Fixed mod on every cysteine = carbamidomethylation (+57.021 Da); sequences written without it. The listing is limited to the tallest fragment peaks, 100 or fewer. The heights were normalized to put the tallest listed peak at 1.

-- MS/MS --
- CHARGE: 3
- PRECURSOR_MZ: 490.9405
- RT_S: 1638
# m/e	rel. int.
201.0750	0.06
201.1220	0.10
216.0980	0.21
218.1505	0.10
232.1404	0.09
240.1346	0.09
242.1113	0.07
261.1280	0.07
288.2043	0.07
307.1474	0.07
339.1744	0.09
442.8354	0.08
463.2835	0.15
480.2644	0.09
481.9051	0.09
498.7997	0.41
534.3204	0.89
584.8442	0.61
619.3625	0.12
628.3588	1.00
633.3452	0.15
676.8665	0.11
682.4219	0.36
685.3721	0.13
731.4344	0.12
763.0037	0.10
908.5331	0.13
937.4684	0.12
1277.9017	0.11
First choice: TNSTAASRPPVTLR [confident]
Chemical formula: C61H107N21O21 | Theoretical neutral mass: 1469.7950 Da | Precursor error: +3.1 ppm | Explained intensity: 70% | Precursor neutral mass: 1469.800 Da | Peptide ends: one end was not made by the enzyme | Residues whose order the peaks leave open: T1-N2, S7-R8, P9-T12, L13-R14
Ion assignments: 628.3588: y12++, 534.3204: y10++, 584.8442: y11++, 498.7997: y9++, 682.4219: y6, 216.0980: b2, 463.2835: y8++, 908.5331: y8-NH3, 676.8665: y13-NH3++, 201.1220: internal-VT, 288.2043: y2

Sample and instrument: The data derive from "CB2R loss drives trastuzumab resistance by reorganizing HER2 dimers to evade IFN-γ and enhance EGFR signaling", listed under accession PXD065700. Sample from Homo sapiens. The sample: strain: HEK293T; material: cells; genotype: HER2 and HA-CB2R overexpression. Enzyme used for proteolysis: trypsin. The measurements used Q Exactive as the mass spectrometer and HCD for fragmentation.